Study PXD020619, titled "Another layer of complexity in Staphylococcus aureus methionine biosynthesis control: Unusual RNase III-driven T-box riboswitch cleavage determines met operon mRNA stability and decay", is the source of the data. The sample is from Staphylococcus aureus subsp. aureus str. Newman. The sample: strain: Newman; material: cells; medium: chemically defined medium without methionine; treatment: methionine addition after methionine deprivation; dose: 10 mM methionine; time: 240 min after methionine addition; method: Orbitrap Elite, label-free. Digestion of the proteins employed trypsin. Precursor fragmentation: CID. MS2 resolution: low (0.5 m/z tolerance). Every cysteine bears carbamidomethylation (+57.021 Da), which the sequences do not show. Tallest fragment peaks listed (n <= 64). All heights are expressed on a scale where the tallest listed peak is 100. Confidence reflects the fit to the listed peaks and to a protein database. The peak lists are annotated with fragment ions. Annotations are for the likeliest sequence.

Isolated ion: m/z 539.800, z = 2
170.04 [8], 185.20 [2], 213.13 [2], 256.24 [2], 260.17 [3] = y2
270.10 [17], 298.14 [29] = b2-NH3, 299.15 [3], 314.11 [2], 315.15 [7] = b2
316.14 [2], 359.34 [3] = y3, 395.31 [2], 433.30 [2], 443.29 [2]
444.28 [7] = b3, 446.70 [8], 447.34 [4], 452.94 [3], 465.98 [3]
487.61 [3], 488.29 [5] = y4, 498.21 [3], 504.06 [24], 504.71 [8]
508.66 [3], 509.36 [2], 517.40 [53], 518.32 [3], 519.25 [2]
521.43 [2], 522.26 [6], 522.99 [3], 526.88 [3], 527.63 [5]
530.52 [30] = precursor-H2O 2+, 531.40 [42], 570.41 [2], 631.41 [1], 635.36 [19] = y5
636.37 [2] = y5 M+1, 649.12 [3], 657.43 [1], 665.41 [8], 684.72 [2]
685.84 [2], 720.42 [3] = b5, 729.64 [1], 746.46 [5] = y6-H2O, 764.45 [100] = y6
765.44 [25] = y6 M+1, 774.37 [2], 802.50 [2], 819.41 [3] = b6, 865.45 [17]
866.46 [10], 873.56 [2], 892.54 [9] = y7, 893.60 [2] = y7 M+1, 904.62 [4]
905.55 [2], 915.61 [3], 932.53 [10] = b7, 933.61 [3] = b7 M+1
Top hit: WKEFEVIK
Confidence: 99%
Lower-ranked matches: none
Chemical formula: C53H79N11O13; Theoretical neutral mass: 1077.5859 Da; Matched intensity: 48%; Bond coverage: 7 of 7; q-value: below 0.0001; Protein: DUF2188 domain-containing protein (NWMN_2406, A0A0H3KIU5)